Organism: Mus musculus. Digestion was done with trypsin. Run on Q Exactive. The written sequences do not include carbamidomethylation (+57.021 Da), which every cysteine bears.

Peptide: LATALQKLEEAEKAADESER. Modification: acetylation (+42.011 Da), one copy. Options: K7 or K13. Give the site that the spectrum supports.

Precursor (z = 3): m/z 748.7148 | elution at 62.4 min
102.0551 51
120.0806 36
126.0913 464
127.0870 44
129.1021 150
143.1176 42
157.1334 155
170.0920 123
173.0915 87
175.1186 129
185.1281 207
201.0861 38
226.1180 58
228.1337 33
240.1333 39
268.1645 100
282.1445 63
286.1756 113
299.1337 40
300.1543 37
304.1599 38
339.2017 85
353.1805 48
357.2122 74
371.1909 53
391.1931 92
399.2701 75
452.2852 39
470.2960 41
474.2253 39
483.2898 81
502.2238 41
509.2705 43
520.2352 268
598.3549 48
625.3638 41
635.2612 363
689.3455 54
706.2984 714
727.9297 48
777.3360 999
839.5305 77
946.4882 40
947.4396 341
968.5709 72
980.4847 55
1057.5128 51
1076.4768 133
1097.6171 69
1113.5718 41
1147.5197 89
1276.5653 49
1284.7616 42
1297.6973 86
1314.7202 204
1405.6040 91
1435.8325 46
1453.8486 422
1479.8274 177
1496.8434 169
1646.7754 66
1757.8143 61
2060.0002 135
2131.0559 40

The site of modification is K13; the peptide is LATALQKLEEAEK(+42.01)AADESER. Checked against y8 at 947.4396, y9 at 1076.4768 and y12 at 1405.6040: K13 fits, no fit for K7.

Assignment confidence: firm, 99%
Annotation:
mz,ion
175.1186,y1
304.1599,y2
391.1931,y3
520.2352,y4
635.2612,y5
706.2984,y6
777.3360,y7
947.4396,y8
474.2253,y8^2
1076.4768,y9
1147.5197,y10
1276.5653,y11
1405.6040,y12
1646.7754,y14
2060.0002,y18
2131.0559,y19
185.1281,b2
286.1756,b3
357.2122,b4
470.2960,b5
598.3549,b6
839.5305,b8
968.5709,b9
1097.6171,b10
1297.6973,b12
502.2238,y4-H2O
1757.8143,y15-NH3
1057.5128,y19-NH3^2
268.1645,b3-H2O
339.2017,b4-H2O
452.2852,b5-H2O
157.1334,a2
173.0915,int. AT
201.0861,int. EA
282.1445,int. EK(+42.01)-H2O
300.1543,int. EK(+42.01)
353.1805,int. AEK(+42.01)-H2O
371.1909,int. AEK(+42.01)
102.0551,immonium E
126.0913,immonium K(ac)-NH3
143.1176,immonium K(ac)